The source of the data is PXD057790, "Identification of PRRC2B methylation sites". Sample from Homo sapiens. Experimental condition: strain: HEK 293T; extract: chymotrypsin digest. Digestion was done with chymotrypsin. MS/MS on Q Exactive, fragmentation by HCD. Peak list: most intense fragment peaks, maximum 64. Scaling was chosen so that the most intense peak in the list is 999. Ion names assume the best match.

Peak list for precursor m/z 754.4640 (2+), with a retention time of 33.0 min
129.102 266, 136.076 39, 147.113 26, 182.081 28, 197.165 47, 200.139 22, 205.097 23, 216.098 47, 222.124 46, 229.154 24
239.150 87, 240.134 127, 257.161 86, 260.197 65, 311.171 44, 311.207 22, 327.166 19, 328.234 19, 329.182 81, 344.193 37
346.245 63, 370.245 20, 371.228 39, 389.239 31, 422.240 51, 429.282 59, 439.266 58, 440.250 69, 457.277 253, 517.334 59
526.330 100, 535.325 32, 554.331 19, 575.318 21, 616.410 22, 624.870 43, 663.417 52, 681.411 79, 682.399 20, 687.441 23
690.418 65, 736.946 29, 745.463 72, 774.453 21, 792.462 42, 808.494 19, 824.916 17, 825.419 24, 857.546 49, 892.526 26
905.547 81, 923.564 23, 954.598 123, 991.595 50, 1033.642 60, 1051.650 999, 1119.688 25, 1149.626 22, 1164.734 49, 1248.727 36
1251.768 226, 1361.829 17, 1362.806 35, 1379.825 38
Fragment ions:
- y10, 1051.650
- y1-H2O, 129.102
- b4, 457.277
- y12, 1251.768
- b2-NH3, 240.134
- y9, 954.598
- y10++, 526.330
- b2-H2O, 239.150
- b2, 257.161
- internal QSL, 329.182
- b13++, 681.411
- precursor-H2O++, 745.463
- b4-NH3, 440.250
- y2, 260.197
- y13++, 690.418
- y10-H2O, 1033.642
- a4, 429.282
- y4, 517.334
- b4-H2O, 439.266
- b10, 991.595
- y8, 857.546
- y11, 1164.734
- internal QS, 216.098
- internal QSL-H2O, 311.171
- b12++, 624.870
- y3-H2O, 371.228
- y13, 1379.825
- b3, 344.193
- b12, 1248.727
- y13-NH3, 1362.806
- internal PPGLAV, 535.325
- y3, 389.239
- y1, 147.113
- b9, 892.526
- b11, 1119.688
- y6, 687.441
- b3-NH3, 327.166
- b5, 554.331
Best match: KQSLPPGLAVKELK
Conf.: near certain
Alternative assignments: none close
PTMs: none
Formula: C69H122N18O19
Mass error: +0.1 ppm
Bonds covered: 12 of 13
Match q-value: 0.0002
Protein: Large ribosomal subunit protein eL38 (RPL38, P63173)
Protein's organism: Homo sapiens
Observed mass: 1506.913 Da
Order taken from the database: G7-L8